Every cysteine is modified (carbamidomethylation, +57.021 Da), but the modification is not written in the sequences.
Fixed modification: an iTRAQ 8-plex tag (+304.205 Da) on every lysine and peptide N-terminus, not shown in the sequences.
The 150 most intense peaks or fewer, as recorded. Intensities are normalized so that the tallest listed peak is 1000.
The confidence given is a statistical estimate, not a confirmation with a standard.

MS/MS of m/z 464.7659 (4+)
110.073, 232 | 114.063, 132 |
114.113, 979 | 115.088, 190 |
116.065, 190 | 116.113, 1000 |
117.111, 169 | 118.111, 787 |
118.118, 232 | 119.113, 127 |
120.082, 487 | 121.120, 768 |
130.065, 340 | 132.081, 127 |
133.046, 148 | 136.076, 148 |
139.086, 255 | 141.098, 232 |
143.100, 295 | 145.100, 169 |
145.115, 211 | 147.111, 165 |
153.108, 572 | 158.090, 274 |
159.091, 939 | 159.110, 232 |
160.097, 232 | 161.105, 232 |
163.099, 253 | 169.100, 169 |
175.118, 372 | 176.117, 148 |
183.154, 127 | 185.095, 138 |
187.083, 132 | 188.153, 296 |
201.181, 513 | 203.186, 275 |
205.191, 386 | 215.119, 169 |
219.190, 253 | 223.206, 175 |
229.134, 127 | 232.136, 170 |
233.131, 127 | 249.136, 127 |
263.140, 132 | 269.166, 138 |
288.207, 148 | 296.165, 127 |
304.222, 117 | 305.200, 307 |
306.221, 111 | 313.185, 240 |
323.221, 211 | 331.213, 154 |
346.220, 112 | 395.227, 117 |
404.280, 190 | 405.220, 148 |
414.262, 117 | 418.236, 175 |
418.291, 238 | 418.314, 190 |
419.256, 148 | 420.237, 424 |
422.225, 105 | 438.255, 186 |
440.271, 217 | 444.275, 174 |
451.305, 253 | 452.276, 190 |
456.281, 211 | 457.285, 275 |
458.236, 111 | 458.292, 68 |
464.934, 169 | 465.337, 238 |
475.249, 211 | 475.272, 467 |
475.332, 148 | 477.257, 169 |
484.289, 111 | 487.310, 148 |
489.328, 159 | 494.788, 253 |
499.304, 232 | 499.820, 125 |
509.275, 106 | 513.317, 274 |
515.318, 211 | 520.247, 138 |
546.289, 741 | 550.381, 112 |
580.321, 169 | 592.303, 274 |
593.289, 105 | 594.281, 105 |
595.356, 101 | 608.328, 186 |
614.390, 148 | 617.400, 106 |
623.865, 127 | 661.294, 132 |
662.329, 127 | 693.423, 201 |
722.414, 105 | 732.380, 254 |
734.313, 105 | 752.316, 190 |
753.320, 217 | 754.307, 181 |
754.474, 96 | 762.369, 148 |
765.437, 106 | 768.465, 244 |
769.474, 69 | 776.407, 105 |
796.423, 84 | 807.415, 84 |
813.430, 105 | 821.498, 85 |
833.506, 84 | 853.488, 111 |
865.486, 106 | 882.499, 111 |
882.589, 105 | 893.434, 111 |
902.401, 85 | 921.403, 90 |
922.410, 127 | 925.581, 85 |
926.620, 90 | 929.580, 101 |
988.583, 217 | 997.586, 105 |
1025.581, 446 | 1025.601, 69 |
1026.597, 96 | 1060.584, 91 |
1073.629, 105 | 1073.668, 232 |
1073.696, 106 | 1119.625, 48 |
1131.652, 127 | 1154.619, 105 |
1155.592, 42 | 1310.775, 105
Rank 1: LAGRPPEVWAGSVGR
Confidence: firm, 99%
Elemental formula: C76[13C]7H134N25[15N]O22
Calculated monoisotopic mass: 1855.0371 Da
Mass error: -1.4 ppm
Bond coverage: 10 of 14
Source protein: SH3 domain-containing protein (MIA3, A0ABI7W3I9)
Protein's organism: Felis catus
Peak annotations:
reporter ion 116.113
reporter ion 114.113
immonium W 159.091
reporter ion 118.111
reporter ion 121.120
y6+ 546.289
y1+ 175.118
y1-NH3+ 158.090
y7+ 732.380
b1+ 418.291
reporter ion 118.118
b6-NH3++ 440.271
y5+ 475.249
y4+ 418.236
y2+ 232.136
reporter ion 117.111
b2+ 489.328
y3+ 331.213
reporter ion 119.113
y5-NH3+ 458.236
y8-H2O+ 813.430
b7+ 1025.601

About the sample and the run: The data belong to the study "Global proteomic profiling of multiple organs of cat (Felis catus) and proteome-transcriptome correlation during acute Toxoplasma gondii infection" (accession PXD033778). Taxon: Felis catus. Conditions of this sample: time: 7 days post-infection. Digestion enzyme: trypsin. The mass spectrometer was TripleTOF 5600.